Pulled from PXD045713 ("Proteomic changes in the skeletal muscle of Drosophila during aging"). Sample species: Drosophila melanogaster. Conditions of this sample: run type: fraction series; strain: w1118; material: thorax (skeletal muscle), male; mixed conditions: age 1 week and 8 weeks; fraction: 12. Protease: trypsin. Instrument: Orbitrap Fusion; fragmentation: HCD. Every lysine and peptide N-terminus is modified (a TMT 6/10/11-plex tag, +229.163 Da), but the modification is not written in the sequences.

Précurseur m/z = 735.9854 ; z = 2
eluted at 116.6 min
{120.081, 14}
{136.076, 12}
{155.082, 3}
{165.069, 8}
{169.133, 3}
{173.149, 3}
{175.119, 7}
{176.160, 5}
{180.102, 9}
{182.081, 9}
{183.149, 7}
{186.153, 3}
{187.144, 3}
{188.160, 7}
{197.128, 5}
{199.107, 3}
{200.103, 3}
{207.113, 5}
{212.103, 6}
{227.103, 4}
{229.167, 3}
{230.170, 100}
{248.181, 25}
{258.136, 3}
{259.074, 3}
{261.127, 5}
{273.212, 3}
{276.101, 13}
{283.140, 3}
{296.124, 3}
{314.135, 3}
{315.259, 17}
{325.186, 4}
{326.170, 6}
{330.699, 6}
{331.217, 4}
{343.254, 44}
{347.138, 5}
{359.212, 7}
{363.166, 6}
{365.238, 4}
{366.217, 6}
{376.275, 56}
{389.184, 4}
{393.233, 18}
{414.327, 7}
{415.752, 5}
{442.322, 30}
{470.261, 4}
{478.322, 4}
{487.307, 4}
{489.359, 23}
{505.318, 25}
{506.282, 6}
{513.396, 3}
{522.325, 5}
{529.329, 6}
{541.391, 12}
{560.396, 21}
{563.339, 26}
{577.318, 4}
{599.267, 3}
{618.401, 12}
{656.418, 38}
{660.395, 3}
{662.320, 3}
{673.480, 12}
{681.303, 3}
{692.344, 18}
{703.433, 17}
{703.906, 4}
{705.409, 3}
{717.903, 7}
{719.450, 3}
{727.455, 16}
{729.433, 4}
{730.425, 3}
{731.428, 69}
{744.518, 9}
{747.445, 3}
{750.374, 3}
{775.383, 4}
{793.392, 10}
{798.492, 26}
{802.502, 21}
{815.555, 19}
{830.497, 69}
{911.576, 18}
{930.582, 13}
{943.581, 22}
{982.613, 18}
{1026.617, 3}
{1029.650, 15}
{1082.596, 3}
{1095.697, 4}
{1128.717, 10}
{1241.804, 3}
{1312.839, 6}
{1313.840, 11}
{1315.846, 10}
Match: LVVDAALALK
Confidence: 0.99
Mods: only the fixed ones; Theoretical neutral mass: 1469.9587 Da; Precursor error: -1.7 ppm; Cleavages seen: 9 of 9; From protein: Alpha-1,3/1,6-mannosyltransferase ALG2 (Alg2, Q95SA2); Taxon: Drosophila melanogaster; Observed mass: 1469.956 Da
Peak labels:
ion	m/z
y1	376.28
y2	489.36
y3	560.40
y4	673.48
y5	744.52
y6	815.56
y7	930.58
y8	1029.65
y9	1128.72
b1	343.25
b2	442.32
b3	541.39
b4	656.42
b5	727.46
b6	798.49
b7	911.58
b8	982.61
b9	1095.70
a1	315.26
a2	414.33
a3	513.40
cleaved tag	230.17